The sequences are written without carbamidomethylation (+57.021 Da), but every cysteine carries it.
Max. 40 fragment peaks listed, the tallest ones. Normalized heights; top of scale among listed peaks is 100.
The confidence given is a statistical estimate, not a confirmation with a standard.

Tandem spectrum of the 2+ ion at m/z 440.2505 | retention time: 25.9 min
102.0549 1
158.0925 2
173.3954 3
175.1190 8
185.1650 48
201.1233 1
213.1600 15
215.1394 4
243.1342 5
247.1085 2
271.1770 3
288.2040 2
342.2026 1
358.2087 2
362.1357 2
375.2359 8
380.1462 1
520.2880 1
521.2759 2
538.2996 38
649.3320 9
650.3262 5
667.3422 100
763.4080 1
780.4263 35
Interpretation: VLEYSLR (very high, 99%)
Molecular formula: C40H66N10O12
Theoretical neutral mass: 878.4862 Da
Intensity explained: 97%
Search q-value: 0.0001
Species: Ferrimicrobium acidiphilum
Matched peaks:
102.0549 1 immonium E
158.0925 2 y1-NH3
173.3954 3 n/a
175.1190 8 y1
185.1650 48 a2
201.1233 1 SL internal
213.1600 15 b2
215.1394 4 LE-CO internal
243.1342 5 LE internal
247.1085 2 n/a
271.1770 3 y2-NH3
288.2040 2 y2
342.2026 1 b3
358.2087 2 y3-NH3
362.1357 2 EYS-H2O internal
375.2359 8 y3
380.1462 1 EYS internal
520.2880 1 y4-H2O
521.2759 2 y4-NH3
538.2996 38 y4
649.3320 9 y5-H2O
650.3262 5 n/a
667.3422 100 y5
763.4080 1 n/a
780.4263 35 y6

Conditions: This one is from Ferrimicrobium acidiphilum DSM 19497. Sample details: run type: fraction series; strain: DSM 19497; material: cells; fraction: basic reverse phase fraction 09. Protease used: trypsin. The fragmentation method was HCD, and the measurements were made on Orbitrap Fusion.